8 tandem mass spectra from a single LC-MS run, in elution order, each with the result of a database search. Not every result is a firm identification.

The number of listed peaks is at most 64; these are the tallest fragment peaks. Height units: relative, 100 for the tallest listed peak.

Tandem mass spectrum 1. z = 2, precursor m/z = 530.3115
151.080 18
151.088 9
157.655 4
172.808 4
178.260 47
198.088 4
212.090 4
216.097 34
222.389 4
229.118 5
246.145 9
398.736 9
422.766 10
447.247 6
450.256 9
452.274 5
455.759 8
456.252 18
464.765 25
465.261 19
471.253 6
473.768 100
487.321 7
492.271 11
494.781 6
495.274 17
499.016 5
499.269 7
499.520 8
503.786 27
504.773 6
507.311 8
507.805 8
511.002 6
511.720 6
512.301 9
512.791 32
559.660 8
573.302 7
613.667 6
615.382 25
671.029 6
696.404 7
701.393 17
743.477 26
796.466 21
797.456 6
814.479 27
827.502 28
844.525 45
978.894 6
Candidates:
1) SQTKQKLNI, probability 99%
Matched peaks: 844.525 y7; 216.097 b2; 827.502 y7-NH3; 814.479 b7; 743.477 y6; 615.382 y5; 464.765 b8++; 796.466 b7-H2O; 456.252 b8-NH3++; 701.393 b6; 422.766 y7++; 398.736 b7-H2O++; 246.145 y2; 455.759 b8-H2O++; 487.321 y4; 573.302 b5; 797.456 b7-NH3; 229.118 y2-NH3; 198.088 b2-H2O

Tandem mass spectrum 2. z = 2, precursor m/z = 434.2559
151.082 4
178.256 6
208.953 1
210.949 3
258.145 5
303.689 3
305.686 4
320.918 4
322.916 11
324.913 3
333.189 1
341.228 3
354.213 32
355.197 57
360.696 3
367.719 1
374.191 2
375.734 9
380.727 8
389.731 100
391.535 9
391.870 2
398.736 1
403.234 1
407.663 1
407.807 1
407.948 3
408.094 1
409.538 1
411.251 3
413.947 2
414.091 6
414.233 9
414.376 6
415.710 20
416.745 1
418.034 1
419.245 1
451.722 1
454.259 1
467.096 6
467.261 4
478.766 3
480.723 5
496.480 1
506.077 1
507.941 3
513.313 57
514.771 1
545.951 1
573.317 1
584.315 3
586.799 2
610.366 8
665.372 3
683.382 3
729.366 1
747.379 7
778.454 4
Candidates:
1) ALRTAPPAA, probability 99%
Matched peaks: 389.731 b8++; 355.197 y4; 513.313 b5; 354.213 b7++; 610.366 b6; 380.727 b8-H2O++; 258.145 y3; 778.454 b8; 305.686 b6++; 665.372 y7-H2O; 683.382 y7; 341.228 b3; 333.189 y7-H2O++; 398.736 y8++

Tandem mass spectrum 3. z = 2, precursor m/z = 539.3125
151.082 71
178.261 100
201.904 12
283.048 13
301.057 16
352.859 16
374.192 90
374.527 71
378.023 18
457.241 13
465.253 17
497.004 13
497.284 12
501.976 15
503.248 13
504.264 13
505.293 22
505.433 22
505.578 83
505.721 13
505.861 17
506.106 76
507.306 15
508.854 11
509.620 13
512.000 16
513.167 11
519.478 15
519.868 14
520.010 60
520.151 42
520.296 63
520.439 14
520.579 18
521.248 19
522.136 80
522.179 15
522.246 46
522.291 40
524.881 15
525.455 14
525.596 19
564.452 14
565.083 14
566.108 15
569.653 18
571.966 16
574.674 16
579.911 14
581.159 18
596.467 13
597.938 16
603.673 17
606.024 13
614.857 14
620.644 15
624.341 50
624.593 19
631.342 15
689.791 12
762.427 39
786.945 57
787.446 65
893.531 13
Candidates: none found

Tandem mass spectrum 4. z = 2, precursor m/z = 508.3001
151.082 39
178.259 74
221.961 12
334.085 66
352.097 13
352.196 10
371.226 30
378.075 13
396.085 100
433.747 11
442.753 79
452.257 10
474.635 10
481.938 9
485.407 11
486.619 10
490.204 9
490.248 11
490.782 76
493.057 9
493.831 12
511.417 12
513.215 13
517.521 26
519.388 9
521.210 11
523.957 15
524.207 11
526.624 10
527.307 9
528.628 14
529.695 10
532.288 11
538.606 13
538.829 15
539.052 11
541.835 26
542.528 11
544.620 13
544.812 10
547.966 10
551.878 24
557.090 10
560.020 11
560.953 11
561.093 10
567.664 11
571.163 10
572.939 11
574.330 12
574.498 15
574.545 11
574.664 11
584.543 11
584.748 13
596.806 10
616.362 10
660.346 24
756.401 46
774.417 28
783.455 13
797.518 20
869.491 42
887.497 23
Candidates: unassigned

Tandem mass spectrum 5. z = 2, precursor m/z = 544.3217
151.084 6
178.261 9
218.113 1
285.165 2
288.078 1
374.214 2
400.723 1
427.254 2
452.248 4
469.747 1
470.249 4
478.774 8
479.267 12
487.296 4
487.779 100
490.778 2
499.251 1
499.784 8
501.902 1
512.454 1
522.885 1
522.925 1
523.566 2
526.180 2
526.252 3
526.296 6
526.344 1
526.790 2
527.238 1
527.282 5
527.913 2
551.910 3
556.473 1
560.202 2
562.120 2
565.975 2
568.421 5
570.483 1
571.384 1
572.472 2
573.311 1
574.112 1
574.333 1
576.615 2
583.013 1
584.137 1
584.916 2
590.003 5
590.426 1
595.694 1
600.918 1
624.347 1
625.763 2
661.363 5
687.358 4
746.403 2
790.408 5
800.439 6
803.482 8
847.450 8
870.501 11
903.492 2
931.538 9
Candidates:
1) RQPASFIRI, probability 90%
Matched peaks: 931.538 y8; 478.774 b8++; 803.482 y7; 800.439 b7; 687.358 b6; 285.165 b2; 400.723 b7++

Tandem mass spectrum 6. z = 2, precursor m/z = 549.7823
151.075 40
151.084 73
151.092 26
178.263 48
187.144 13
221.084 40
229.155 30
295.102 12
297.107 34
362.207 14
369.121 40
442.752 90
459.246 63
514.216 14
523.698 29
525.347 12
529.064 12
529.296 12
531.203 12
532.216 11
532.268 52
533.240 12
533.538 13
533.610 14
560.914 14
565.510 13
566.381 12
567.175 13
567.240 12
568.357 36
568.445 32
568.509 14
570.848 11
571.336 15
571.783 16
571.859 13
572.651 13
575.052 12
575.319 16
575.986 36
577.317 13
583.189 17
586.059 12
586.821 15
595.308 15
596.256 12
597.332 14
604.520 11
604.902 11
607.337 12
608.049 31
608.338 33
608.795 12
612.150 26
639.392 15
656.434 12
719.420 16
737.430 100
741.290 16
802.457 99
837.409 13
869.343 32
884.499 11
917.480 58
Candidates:
1) AVRIQAYDY, probability 98%
Matched peaks: 802.457 b7; 459.246 b8++; 917.480 b8; 568.357 b5; 297.107 y2; 639.392 b6; 531.203 y4

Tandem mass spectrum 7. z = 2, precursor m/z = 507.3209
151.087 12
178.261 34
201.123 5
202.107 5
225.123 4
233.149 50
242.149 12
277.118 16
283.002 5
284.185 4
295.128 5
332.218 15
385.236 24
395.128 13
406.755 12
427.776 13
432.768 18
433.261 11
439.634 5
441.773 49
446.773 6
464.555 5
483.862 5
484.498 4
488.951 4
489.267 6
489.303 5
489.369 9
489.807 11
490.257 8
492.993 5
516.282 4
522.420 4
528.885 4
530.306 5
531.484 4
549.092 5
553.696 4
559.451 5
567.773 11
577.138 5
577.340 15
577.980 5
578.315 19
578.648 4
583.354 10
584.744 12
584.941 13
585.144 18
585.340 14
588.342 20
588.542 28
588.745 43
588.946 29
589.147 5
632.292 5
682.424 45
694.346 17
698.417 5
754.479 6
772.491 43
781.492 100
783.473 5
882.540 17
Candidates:
1) LQNKVVVTI, probability 99%
Matched peaks: 781.492 b7; 233.149 y2; 441.773 b8++; 682.424 b6; 772.491 y7; 432.768 b8-H2O++; 882.540 b8; 332.218 y3; 242.149 b2; 433.261 b8-NH3++; 583.354 b5; 754.479 y7-H2O; 201.123 internal-VT; 225.123 b2-NH3

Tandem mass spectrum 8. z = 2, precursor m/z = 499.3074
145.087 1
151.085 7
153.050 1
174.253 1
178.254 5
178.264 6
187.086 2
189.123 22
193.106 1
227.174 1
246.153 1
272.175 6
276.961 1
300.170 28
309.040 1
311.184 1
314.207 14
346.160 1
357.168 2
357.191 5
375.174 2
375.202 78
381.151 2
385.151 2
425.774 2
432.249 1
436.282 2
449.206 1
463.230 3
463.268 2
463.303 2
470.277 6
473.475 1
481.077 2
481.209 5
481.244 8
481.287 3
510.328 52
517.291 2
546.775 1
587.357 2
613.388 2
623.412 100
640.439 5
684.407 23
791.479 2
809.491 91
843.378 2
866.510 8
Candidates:
1) LLSPVLWGL, probability 99%
Matched peaks: 623.412 b6; 809.491 b7; 375.202 y3; 510.328 b5; 300.170 internal-LW; 684.407 y6; 189.123 y2; 314.207 b3; 866.510 b8; 272.175 internal-LW-CO; 470.277 y4-H2O; 357.191 y3-H2O; 791.479 b7-H2O; 587.357 y5; 227.174 b2

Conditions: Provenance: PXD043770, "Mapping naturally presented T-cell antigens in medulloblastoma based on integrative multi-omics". The specimen is from Homo sapiens. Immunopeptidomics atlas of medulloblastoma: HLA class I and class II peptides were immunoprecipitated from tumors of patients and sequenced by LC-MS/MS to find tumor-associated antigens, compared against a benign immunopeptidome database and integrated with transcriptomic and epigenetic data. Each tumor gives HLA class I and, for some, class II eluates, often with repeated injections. Recorded for this sample: material: brain tumor tissue; clinical group: medulloblastoma; extract: HLA class I immunoprecipitation (W6/32). Data were acquired on peptides that had not been treated with a protease. Recorded with CID fragmentation (instrument: Orbitrap Fusion Lumos).